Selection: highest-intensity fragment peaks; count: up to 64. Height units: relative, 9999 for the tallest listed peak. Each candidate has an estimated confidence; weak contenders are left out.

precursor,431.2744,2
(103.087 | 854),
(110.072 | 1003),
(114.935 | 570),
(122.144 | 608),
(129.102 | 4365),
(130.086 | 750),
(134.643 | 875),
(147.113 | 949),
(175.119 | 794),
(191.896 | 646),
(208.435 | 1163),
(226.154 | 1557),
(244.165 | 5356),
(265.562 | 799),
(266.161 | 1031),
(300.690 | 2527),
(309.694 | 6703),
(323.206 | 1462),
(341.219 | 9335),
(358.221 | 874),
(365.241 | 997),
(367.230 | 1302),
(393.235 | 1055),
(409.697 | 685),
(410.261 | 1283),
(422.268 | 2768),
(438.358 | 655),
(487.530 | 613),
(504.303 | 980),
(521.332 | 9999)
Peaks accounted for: 147.11 y1 +K, 244.17 y2 +P, 341.22 y3 +P, 393.24 b3 +RVH, 521.33 b4 +K, 309.69 b5^2 +P, 358.22 b6^2 +P, 129.10 y1-H2O, 130.09 y1-NH3, 226.15 y2-H2O, 323.21 y3-H2O, 504.30 b4-NH3, 300.69 b5-H2O^2, 365.24 a3, 422.27 p-H2O^2, 266.16 internal HK, 110.07 imm(H)
Peptide: RVHKPPK
Match confidence: 0.95
Modifications: none; Theoretical neutral mass: 860.5345 Da; Source protein: Alpha-actinin-4 (ACTN4, O43707); Neutral mass: 860.534 Da; Residues whose order the peaks leave open: R1-H3

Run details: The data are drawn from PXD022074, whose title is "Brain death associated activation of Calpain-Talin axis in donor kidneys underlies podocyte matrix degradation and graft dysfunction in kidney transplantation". The sample was taken from Homo sapiens. Proteins were subjected to digestion with trypsin. Recorded on Q Exactive HF.